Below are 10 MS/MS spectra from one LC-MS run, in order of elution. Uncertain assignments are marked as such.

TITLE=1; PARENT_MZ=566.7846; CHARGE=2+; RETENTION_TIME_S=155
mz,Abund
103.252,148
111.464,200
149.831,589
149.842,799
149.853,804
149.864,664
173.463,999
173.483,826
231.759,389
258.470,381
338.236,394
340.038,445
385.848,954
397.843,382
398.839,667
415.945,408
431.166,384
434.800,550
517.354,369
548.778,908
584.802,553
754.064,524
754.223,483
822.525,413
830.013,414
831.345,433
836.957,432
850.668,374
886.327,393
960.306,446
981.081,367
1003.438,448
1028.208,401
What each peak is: -
Peptide matches: not identified

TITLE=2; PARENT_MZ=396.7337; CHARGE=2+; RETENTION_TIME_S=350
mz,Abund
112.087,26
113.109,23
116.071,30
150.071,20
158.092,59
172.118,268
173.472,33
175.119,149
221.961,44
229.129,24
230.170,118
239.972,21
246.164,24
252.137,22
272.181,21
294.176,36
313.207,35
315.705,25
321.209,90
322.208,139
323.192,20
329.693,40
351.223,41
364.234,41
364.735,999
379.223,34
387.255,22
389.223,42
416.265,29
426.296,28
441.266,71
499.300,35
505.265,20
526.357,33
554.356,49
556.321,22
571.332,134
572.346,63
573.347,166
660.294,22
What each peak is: -
Peptide matches: no confident match

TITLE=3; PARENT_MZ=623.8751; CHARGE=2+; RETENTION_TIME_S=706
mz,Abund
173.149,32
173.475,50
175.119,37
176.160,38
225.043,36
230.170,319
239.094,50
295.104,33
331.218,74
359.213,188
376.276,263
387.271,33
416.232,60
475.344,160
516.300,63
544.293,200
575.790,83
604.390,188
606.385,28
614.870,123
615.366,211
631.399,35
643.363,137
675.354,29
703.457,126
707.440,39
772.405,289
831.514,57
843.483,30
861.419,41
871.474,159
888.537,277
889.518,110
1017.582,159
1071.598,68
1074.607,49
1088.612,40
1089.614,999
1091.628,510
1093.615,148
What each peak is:
* 230.17 = intact tag
* 772.41 = b5
* 888.54 = y6
* 376.28 = y1
* 615.37 = precursor-NH3++
* 544.29 = b3
* 359.21 = b1
* 604.39 = y3
* 475.34 = y2
* 871.47 = b6
* 643.36 = b4
* 703.46 = y4
* 614.87 = precursor-H2O++
* 331.22 = a1
* 516.30 = a3
* 416.23 = b2
* 831.51 = y5
* 843.48 = a6
Peptide matches:
  [TMT6plex]-EGQVEVK[TMT6plex] | high

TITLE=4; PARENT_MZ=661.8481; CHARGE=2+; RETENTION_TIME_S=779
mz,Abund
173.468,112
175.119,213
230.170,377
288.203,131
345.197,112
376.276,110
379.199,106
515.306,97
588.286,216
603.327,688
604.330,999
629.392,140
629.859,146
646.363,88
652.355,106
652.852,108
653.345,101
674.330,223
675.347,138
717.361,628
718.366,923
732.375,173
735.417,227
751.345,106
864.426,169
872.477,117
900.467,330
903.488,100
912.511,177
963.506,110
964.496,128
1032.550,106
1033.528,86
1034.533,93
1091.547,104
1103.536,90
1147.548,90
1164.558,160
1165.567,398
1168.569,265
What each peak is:
* 230.17 = intact tag
* 735.42 = y7
* 588.29 = b3
* 175.12 = y1
* 864.43 = b5
* 964.50 = y9
* 963.51 = b6
* 652.85 = precursor-H2O++
* 751.35 = b4
* 1091.55 = b8
* 653.35 = precursor-NH3++
* 1034.53 = b7
Peptide matches:
  [TMT6plex]-ENDYIVAGGR | high

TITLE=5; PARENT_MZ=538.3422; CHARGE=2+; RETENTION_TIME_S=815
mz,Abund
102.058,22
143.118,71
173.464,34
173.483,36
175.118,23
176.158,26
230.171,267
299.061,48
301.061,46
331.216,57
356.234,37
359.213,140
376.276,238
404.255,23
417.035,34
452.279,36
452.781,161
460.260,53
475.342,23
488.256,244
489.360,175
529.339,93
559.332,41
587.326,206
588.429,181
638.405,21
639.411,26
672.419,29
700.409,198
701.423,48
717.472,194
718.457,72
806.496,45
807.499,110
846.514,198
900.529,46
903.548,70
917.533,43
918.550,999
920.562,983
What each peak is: -
Peptide matches: unassigned

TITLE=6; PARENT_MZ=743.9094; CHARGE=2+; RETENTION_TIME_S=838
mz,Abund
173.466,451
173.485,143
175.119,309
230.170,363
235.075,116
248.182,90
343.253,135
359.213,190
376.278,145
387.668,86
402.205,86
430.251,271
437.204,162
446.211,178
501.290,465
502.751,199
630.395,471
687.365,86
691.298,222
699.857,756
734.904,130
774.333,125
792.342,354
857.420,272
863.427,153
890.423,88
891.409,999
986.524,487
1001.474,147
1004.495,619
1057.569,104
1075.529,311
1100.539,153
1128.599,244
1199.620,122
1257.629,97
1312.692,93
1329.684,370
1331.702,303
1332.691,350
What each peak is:
* 986.52 = y10
* 630.40 = y6
* 501.29 = b3
* 230.17 = intact tag
* 175.12 = y1
* 857.42 = b7
* 430.25 = b2
* 1128.60 = y12
* 359.21 = b1
* 1100.54 = b10
* 1001.47 = b9
* 734.90 = precursor-H2O++
* 1199.62 = b11
* 1057.57 = y11
* 1312.69 = b12
Peptide matches:
  [TMT6plex]-EAAPGSDSGVVLR | high

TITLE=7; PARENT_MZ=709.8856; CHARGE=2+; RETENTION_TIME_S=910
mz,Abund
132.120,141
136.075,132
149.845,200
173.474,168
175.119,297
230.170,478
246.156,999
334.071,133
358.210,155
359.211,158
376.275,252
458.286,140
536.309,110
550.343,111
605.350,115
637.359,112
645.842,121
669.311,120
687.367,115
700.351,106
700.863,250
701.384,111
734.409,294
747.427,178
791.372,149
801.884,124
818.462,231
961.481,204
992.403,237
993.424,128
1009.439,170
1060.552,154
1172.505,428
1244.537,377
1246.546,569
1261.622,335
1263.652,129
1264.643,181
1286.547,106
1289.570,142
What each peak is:
* 230.17 = intact tag
* 175.12 = y1
* 818.46 = b6
* 961.48 = y11
* 747.43 = b5
* 359.21 = b1
* 1060.55 = y12
* 458.29 = b2
* 605.35 = b3
Peptide matches:
  [TMT6plex]-EVFAAAPGGGASR | high

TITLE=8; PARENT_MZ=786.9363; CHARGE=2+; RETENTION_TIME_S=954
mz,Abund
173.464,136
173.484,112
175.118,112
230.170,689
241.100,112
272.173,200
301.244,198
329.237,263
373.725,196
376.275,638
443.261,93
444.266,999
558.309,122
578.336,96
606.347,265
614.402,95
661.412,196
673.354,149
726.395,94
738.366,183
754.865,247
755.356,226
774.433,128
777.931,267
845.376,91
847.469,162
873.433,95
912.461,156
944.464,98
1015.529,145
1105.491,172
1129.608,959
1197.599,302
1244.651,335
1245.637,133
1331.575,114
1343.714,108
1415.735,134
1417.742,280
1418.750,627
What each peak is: -
Peptide matches: no reliable match

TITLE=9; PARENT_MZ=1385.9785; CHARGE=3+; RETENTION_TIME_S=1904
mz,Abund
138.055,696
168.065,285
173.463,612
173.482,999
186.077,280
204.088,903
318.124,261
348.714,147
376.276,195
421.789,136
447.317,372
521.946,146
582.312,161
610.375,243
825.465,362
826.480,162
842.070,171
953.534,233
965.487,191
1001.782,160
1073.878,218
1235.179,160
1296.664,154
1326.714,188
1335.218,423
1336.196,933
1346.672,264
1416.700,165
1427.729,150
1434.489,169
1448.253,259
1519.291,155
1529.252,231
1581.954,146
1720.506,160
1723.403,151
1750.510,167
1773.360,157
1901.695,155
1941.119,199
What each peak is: -
Peptide matches: unknown

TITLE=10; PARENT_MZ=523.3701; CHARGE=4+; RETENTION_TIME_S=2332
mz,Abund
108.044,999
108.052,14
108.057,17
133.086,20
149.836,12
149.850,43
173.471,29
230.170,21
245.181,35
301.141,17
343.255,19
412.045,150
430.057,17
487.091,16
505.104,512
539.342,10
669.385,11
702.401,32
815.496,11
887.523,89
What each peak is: -
Peptide matches: not identified

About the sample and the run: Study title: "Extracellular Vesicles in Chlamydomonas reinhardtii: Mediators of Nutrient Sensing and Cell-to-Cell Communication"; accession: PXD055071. Source organism: Chlamydomonas reinhardtii. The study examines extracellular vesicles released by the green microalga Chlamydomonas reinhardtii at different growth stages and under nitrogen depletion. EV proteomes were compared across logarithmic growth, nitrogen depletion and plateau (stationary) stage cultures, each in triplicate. Sample details: material: extracellular vesicles from culture medium. Peptides were produced with trypsin as the protease. Fragmentation: HCD; instrument: Orbitrap Fusion.